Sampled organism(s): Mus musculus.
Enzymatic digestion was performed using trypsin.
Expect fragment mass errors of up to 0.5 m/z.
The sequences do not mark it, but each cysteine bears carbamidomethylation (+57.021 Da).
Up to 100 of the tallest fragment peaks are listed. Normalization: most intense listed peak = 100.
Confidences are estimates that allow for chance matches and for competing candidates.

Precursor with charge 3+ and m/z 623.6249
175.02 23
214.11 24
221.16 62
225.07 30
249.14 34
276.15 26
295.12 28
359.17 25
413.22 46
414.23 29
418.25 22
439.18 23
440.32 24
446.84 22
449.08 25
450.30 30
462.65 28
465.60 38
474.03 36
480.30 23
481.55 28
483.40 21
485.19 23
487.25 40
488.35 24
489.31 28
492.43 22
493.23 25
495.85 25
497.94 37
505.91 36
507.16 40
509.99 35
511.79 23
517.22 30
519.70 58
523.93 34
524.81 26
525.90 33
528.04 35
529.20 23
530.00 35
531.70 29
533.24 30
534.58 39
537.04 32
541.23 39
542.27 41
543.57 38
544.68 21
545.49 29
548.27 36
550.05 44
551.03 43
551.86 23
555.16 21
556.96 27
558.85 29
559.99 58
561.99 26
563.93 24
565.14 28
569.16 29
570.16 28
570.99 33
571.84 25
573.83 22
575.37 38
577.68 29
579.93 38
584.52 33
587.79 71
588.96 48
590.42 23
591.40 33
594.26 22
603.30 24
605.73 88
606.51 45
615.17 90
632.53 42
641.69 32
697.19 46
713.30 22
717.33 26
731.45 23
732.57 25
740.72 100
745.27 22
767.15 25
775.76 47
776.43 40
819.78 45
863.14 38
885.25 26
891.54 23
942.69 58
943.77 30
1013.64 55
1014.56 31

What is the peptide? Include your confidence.
SGSSASESYAGSEKKHEK [secure, 99%]

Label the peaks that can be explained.
214.11 b3-H2O
276.15 y2
413.22 y3
541.23 y4
632.53 y11^2+
697.19 y12^2+
740.72 y13^2+
819.78 y15^2+
863.14 y16^2+
891.54 y17^2+
942.69 y8
943.77 y8 M+1
1013.64 y9
1014.56 y9 M+1

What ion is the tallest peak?
Peak m/z 740.72 -> y13^2+: the last 13 residues (SESYAGSEKKHEK), charge 2+.

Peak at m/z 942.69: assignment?
m/z 942.69 is y8: the last 8 residues (GSEKKHEK), charge 1+.

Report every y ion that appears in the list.
y2, y3, y4, y8, y9, y11, y12, y13, y15, y16 and y17.